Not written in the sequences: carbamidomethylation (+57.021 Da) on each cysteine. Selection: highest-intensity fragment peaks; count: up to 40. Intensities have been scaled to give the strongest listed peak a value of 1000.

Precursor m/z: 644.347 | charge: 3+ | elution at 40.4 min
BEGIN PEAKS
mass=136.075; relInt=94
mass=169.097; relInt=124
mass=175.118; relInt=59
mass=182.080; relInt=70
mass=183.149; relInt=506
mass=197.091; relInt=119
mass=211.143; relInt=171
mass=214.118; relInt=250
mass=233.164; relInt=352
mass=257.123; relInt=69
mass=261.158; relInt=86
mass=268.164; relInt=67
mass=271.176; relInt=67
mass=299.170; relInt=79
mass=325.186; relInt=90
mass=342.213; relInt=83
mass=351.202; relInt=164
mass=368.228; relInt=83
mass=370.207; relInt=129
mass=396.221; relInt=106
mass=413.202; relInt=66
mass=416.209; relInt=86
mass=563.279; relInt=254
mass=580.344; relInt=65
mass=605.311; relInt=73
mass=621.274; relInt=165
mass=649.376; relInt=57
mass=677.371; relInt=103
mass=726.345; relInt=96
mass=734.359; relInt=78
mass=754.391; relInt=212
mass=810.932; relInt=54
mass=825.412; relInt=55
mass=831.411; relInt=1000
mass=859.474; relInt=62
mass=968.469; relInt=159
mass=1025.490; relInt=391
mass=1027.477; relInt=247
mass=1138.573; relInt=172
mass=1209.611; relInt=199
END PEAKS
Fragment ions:
175.118	y1
621.274	y6
734.359	y7
831.411	y8
416.209	y8(2+)
968.469	y9
1025.490	y10
1138.573	y11
1209.611	y12
605.311	y12(2+)
754.391	y16(2+)
810.932	y17(2+)
214.118	b2
197.091	b2-NH3
183.149	internal PL-CO
211.143	internal PL
268.164	internal PLG
299.170	internal LGGA
325.186	internal NPL
396.221	internal PLGGA
Interpretation: VNPLGGAIALGHPLGCTGAR
Conf.: 99%
Mods: only the fixed ones
Explained intensity: 63%
Bond coverage: 11 of 19
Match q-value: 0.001
Precursor neutral mass: 1930.019 Da
Order not fixed by the main ion series: V1-N2, G5-I8, G15-A19

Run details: The proteins underwent trypsin digestion. Fragmented by HCD.